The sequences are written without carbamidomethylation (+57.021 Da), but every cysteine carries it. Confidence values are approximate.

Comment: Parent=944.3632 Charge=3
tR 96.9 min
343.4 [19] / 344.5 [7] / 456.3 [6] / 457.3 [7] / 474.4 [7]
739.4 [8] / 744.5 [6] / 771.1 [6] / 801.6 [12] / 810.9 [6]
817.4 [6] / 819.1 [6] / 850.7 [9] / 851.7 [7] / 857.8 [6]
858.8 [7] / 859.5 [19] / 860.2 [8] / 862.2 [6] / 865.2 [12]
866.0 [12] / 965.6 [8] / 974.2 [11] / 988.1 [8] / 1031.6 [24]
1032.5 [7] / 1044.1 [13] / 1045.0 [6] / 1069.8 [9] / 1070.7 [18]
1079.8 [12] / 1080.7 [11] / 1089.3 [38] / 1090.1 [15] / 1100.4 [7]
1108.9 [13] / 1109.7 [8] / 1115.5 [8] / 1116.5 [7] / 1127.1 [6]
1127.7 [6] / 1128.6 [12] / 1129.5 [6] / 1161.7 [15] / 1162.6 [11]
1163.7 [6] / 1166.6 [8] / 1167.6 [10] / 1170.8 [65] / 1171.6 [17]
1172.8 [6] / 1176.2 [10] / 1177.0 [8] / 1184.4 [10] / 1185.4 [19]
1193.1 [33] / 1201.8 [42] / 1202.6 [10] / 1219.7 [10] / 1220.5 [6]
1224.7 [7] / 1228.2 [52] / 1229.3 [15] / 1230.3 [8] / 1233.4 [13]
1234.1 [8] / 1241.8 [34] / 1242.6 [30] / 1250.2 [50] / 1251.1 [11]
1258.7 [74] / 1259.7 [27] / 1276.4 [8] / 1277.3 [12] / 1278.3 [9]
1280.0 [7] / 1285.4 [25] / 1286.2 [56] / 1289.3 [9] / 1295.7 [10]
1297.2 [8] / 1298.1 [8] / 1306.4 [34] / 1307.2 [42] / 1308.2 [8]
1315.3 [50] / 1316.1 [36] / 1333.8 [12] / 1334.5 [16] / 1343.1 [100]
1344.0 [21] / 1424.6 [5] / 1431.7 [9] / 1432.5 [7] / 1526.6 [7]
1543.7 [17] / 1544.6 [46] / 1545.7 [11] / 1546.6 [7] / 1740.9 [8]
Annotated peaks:
mz,ion
1115.5,y9
1044.1,y17++
1108.9,y18++
739.4,y18+++
1201.8,y20++
1258.7,y21++
1315.3,y22++
974.2,b17++
1031.6,b18++
1089.3,b19++
1170.8,b20++
1228.2,b21++
1285.4,b22++
1161.7,b20-H2O++
First choice: AMLNGEEYAHLKDEDDDDDYDDNE 0.99
Monoisotopic mass: 2830.0672 Da | Precursor error: +0.2 ppm | Share of listed intensity explained: 27% | Bond coverage: 12 of 23 | From protein: Integration host factor subunit alpha (ihfA, Q6MMJ0) | Taxon: Bdellovibrio bacteriovorus | Precursor neutral mass: 2830.068 Da | Stretches of unproven order: A1-M2, G5-E6, Y8-D15, N23-E24

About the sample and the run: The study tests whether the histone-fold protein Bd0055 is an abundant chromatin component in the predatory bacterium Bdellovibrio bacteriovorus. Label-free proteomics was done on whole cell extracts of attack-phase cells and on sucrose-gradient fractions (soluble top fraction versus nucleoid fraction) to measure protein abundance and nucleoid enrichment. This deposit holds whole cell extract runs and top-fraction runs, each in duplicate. The sample: organism: Bdellovibrio bacteriovorus; material: cells; extract: sucrose gradient top fraction (soluble cytosolic proteins); method: LTQ Orbitrap Velos, CID, 120 min stepped gradient. Protease: trypsin. Dissociation method: CID. Low-resolution MS/MS; allow 0.5 m/z on fragment masses.